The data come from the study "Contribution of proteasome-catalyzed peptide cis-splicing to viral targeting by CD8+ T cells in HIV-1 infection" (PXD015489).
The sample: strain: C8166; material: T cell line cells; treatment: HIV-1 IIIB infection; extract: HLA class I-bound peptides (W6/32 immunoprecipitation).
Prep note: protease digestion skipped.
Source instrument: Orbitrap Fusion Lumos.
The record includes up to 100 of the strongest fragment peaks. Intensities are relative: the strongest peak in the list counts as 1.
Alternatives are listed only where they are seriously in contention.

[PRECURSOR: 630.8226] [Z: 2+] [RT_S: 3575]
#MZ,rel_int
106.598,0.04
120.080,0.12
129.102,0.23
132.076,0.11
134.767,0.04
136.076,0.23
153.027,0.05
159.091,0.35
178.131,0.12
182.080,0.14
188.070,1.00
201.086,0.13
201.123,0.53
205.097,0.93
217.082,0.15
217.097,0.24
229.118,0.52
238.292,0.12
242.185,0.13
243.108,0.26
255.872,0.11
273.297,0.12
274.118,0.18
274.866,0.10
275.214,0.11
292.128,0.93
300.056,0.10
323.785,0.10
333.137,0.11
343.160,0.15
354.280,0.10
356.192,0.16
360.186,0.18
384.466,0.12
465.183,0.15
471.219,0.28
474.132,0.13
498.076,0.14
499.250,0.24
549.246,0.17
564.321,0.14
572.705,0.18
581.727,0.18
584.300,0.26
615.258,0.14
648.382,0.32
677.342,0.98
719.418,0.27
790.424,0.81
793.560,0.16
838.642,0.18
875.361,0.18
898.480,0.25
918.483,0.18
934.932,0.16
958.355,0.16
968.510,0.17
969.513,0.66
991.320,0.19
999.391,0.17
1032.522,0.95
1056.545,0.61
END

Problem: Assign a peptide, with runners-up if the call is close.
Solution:
1. VENQLKWASW (0.99)

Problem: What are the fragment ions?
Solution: [(159.091, "W immonium"), (201.123, "a(2)"), (205.097, "y(1)"), (229.118, "b(2)"), (242.185, "int(LK)"), (243.108, "int(NQ)"), (274.118, "y(2)-H2O"), (292.128, "y(2)"), (343.160, "b(3)"), (356.192, "int(NQL)"), (471.219, "b(4)"), (549.246, "y(4)"), (584.300, "b(5)"), (677.342, "y(5)"), (790.424, "y(6)"), (898.480, "b(7)"), (918.483, "y(7)"), (969.513, "b(8)"), (1032.522, "y(8)"), (1056.545, "b(9)")]

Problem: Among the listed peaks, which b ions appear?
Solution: b2, b3, b4, b5, b7, b8 and b9.